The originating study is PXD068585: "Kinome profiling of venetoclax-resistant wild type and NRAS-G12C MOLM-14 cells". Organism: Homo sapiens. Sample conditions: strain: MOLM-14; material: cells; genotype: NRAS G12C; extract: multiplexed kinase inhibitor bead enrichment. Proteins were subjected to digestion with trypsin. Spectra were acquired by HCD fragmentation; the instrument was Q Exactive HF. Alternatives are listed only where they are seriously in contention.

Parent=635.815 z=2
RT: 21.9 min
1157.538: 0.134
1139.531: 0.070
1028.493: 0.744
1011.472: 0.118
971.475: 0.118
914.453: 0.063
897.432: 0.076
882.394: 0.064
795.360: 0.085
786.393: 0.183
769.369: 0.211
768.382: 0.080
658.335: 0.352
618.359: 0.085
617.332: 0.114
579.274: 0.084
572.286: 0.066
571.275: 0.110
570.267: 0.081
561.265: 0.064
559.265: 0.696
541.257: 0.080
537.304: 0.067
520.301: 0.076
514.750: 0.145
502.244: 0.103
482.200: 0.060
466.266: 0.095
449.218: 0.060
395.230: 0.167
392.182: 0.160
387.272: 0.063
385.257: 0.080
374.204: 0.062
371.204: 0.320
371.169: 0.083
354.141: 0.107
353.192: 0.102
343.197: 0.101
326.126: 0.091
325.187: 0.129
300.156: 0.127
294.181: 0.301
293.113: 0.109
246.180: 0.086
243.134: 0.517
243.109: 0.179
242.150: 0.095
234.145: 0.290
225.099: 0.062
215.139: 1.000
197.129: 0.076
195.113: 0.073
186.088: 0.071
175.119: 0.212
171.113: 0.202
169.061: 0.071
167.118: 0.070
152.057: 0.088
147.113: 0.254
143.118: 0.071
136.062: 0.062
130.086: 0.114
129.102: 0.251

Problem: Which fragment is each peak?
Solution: 147.113 y_1 +K; 234.145 y_2 +S; 371.204 y_3 +H; 502.244 y_4 +M; 559.265 y_5 +G; 658.335 y_6 +V; 786.393 y_7 +Q; 914.453 y_8 +Q; 971.475 y_9 +G; 1028.493 y_10 +G; 514.750 y_10²⁺; 1157.538 y_11 +E; 579.274 y_11²⁺; 243.134 b_2 +LE; 300.156 b_3 +G; 129.102 y_1-H2O; 130.086 y_1-NH3; 353.192 y_3-H2O; 541.257 y_5-H2O; 768.382 y_7-H2O; 897.432 y_8-NH3; 449.218 y_8-NH3²⁺; 1011.472 y_10-NH3; 1139.531 y_11-H2O; 570.267 y_11-H2O²⁺; 215.139 a_2; 186.088 int(GQ); 225.099 int(HS); 243.109 int(GGQ); 326.126 int(GMH); 371.169 int(GGQQ)

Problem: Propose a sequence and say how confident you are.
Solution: LEGGQQVGMHSK (confidence 99%)

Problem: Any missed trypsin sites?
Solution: Zero missed sites.

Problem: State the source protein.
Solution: Serine/threonine-protein kinase Nek9 (NEK9, Q8TD19), residues 934 to 945.